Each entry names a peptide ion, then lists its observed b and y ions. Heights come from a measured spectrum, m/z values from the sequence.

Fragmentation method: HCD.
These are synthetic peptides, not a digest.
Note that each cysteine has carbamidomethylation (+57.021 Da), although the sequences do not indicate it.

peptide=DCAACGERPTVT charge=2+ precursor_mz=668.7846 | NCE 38
- m=120.066 i=10 "y(1)"
- m=219.134 i=7 "y(2)"
- m=276.065 i=100 "b(2)"
- m=320.182 i=2 "y(3)"
- m=347.102 i=86 "b(3)"
- m=417.234 i=16 "y(4)"
- m=418.139 i=19 "b(4)"
- m=573.336 i=25 "y(5)"
- m=578.170 i=1 "b(5)"
- m=702.378 i=8 "y(6)"
- m=759.400 i=60 "y(7)"
- m=919.430 i=80 "y(8)"
- m=990.467 i=63 "y(9)"
- m=1061.504 i=46 "y(10)"
- m=1118.435 i=4 "b(10)"

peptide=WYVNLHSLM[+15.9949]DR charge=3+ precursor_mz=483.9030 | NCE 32
- m=175.119 i=43 "y(1)"
- m=290.146 i=7 "y(2)"
- m=350.150 i=9 "b(2)"
- m=387.682 i=59 "y(6)++"
- m=437.181 i=11 "y(3)"
- m=444.224 i=20 "y(7)++"
- m=449.218 i=11 "b(3)"
- m=501.245 i=43 "y(8)++"
- m=550.265 i=22 "y(4)"
- m=550.779 i=54 "y(9)++"
- m=632.311 i=59 "y(10)++"
- m=637.297 i=100 "y(5)"
- m=638.295 i=24 "b(10)++"
- m=774.356 i=59 "y(6)"
- m=887.440 i=11 "y(7)"
- m=1001.483 i=17 "y(8)"

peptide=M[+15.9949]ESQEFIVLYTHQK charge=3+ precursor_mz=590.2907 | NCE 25
- m=147.113 i=5 "y(1)"
- m=275.171 i=10 "y(2)"
- m=277.085 i=22 "b(2)"
- m=338.674 i=10 "y(5)++"
- m=364.117 i=8 "b(3)"
- m=395.216 i=25 "y(6)++"
- m=412.230 i=12 "y(3)"
- m=444.751 i=40 "y(7)++"
- m=501.293 i=15 "y(8)++"
- m=513.278 i=32 "y(4)"
- m=574.827 i=15 "y(9)++"
- m=621.218 i=30 "b(5)"
- m=639.348 i=15 "y(10)++"
- m=676.341 i=95 "y(5)"
- m=703.377 i=12 "y(11)++"
- m=746.893 i=95 "y(12)++"
- m=768.287 i=52 "b(6)"
- m=789.425 i=100 "y(6)"
- m=811.415 i=20 "y(13)++"
- m=881.371 i=40 "b(7)"
- m=888.494 i=77 "y(7)"
- m=980.439 i=20 "b(8)"
- m=1001.578 i=12 "y(8)"
- m=1148.646 i=5 "y(9)"

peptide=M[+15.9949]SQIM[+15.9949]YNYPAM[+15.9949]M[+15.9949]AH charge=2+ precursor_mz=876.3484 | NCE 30
- m=227.114 i=20 "y(2)"
- m=235.075 i=32 "b(2)"
- m=363.133 i=100 "b(3)"
- m=476.217 i=38 "b(4)"
- m=592.222 i=7 "y(5)"
- m=623.253 i=14 "b(5)"
- m=638.743 i=2 "y(10)++"
- m=689.275 i=99 "y(6)"
- m=695.285 i=3 "y(11)++"
- m=759.315 i=3 "y(12)++"
- m=786.316 i=7 "b(6)"
- m=852.338 i=29 "y(7)"
- m=900.359 i=6 "b(7)"
- m=966.381 i=23 "y(8)"
- m=1063.422 i=6 "b(8)"
- m=1129.444 i=23 "y(9)"
- m=1276.479 i=18 "y(10)"
- m=1389.564 i=8 "y(11)"

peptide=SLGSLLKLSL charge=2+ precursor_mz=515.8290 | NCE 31
- m=132.102 i=23 "y(1)"
- m=201.123 i=92 "b(2)"
- m=219.134 i=36 "y(2)"
- m=258.145 i=50 "b(3)"
- m=345.177 i=11 "b(4)"
- m=460.313 i=59 "y(4)"
- m=573.397 i=35 "y(5)"
- m=686.481 i=25 "y(6)"
- m=699.440 i=45 "b(7)"
- m=812.524 i=40 "b(8)"
- m=830.535 i=100 "y(8)"

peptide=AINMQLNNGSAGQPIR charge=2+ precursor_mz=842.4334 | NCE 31
- m=175.119 i=17 "y(1)"
- m=185.128 i=19 "b(2)"
- m=288.203 i=2 "y(2)"
- m=299.171 i=64 "b(3)"
- m=385.256 i=62 "y(3)"
- m=430.212 i=12 "b(4)"
- m=513.314 i=6 "y(4)"
- m=558.270 i=10 "b(5)"
- m=570.336 i=21 "y(5)"
- m=641.373 i=18 "y(6)"
- m=671.354 i=7 "b(6)"
- m=693.351 i=2 "y(13)++"
- m=728.405 i=12 "y(7)"
- m=785.426 i=39 "y(8)"
- m=899.469 i=39 "y(9)"
- m=1013.512 i=100 "y(10)"
- m=1126.596 i=81 "y(11)"
- m=1254.655 i=46 "y(12)"
- m=1385.695 i=21 "y(13)"
- m=1499.738 i=11 "y(14)"

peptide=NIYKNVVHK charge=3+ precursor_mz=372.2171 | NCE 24
- m=147.113 i=7 "y(1)"
- m=228.134 i=8 "b(2)"
- m=241.658 i=1 "y(4)++"
- m=284.172 i=10 "y(2)"
- m=298.679 i=2 "y(5)++"
- m=362.727 i=8 "y(6)++"
- m=383.240 i=13 "y(3)"
- m=444.259 i=100 "y(7)++"
- m=482.309 i=5 "y(4)"
- m=500.801 i=24 "y(8)++"
- m=596.352 i=18 "y(5)"
- m=633.336 i=3 "b(5)"
- m=724.446 i=4 "y(6)"
- m=732.404 i=2 "b(6)"
- m=887.510 i=1 "y(7)"

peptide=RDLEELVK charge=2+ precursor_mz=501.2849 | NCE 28
- m=147.113 i=52 "y(1)"
- m=246.181 i=23 "y(2)"
- m=272.135 i=3 "b(2)"
- m=322.156 i=4 "b(5)++"
- m=359.265 i=9 "y(3)"
- m=378.698 i=4 "b(6)++"
- m=385.219 i=1 "b(3)"
- m=488.308 i=6 "y(4)"
- m=514.262 i=14 "b(4)"
- m=643.305 i=64 "b(5)"
- m=730.435 i=3 "y(6)"
- m=756.389 i=100 "b(6)"
- m=845.461 i=2 "y(7)"
- m=855.457 i=75 "b(7)"

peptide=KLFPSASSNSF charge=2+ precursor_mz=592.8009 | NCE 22
- m=166.086 i=54 "y(1)"
- m=242.186 i=14 "b(2)"
- m=253.118 i=46 "y(2)"
- m=366.208 i=1 "b(7)++"
- m=367.161 i=5 "y(3)"
- m=389.255 i=98 "b(3)"
- m=454.193 i=5 "y(4)"
- m=466.745 i=6 "b(9)++"
- m=486.307 i=5 "b(4)"
- m=510.261 i=66 "b(10)++"
- m=541.225 i=12 "y(5)"
- m=573.340 i=7 "b(5)"
- m=612.262 i=3 "y(6)"
- m=644.377 i=31 "b(6)"
- m=699.294 i=5 "y(7)"
- m=731.409 i=22 "b(7)"
- m=796.347 i=100 "y(8)"
- m=818.441 i=17 "b(8)"
- m=932.484 i=61 "b(9)"
- m=943.416 i=17 "y(9)"
- m=1019.516 i=70 "b(10)"

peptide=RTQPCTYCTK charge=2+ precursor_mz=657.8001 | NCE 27
- m=248.160 i=100 "y(2)"
- m=386.215 i=100 "b(3)"
- m=408.191 i=50 "y(3)"
- m=907.409 i=100 "b(7)"
- m=1067.440 i=100 "b(8)"
- m=1168.487 i=50 "b(9)"

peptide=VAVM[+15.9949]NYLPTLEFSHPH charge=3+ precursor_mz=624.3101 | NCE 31
- m=156.077 i=53 "y(1)"
- m=171.113 i=68 "b(2)"
- m=253.130 i=93 "y(2)"
- m=270.181 i=17 "b(3)"
- m=312.648 i=7 "y(5)++"
- m=377.169 i=4 "y(6)++"
- m=390.188 i=16 "y(3)"
- m=417.217 i=16 "b(4)"
- m=433.711 i=11 "y(7)++"
- m=477.220 i=33 "y(4)"
- m=484.235 i=2 "y(8)++"
- m=531.260 i=34 "b(5)"
- m=532.762 i=81 "y(9)++"
- m=589.304 i=11 "y(10)++"
- m=624.289 i=92 "y(5)"
- m=694.323 i=49 "b(6)"
- m=727.857 i=2 "y(12)++"
- m=753.331 i=68 "y(6)"
- m=801.375 i=4 "y(13)++"
- m=807.407 i=34 "b(7)"
- m=866.416 i=46 "y(7)"
- m=967.463 i=27 "y(8)"
- m=1005.507 i=5 "b(9)"
- m=1064.516 i=100 "y(9)"
- m=1177.600 i=7 "y(10)"

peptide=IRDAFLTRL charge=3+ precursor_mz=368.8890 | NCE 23
- m=193.113 i=3 "b(3)++"
- m=228.632 i=3 "b(4)++"
- m=251.671 i=8 "y(4)++"
- m=270.192 i=1 "b(2)"
- m=288.203 i=5 "y(2)"
- m=302.166 i=1 "b(5)++"
- m=325.205 i=2 "y(5)++"
- m=385.219 i=13 "b(3)"
- m=389.251 i=100 "y(3)"
- m=456.257 i=65 "b(4)"
- m=487.283 i=3 "b(8)++"
- m=496.288 i=5 "y(8)++"
- m=502.335 i=78 "y(4)"
- m=603.325 i=65 "b(5)"
- m=649.403 i=5 "y(5)"
- m=716.409 i=1 "b(6)"

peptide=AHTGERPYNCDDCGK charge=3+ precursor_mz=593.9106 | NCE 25
- m=147.113 i=2 "y(1)"
- m=204.134 i=2 "y(2)"
- m=209.103 i=53 "b(2)"
- m=310.151 i=7 "b(3)"
- m=364.165 i=11 "y(3)"
- m=479.192 i=4 "y(4)"
- m=642.758 i=3 "y(10)++"
- m=651.270 i=3 "b(11)++"
- m=707.280 i=1 "y(11)++"
- m=708.784 i=6 "b(12)++"
- m=735.790 i=22 "y(12)++"
- m=786.314 i=100 "y(13)++"
- m=817.310 i=3 "b(14)++"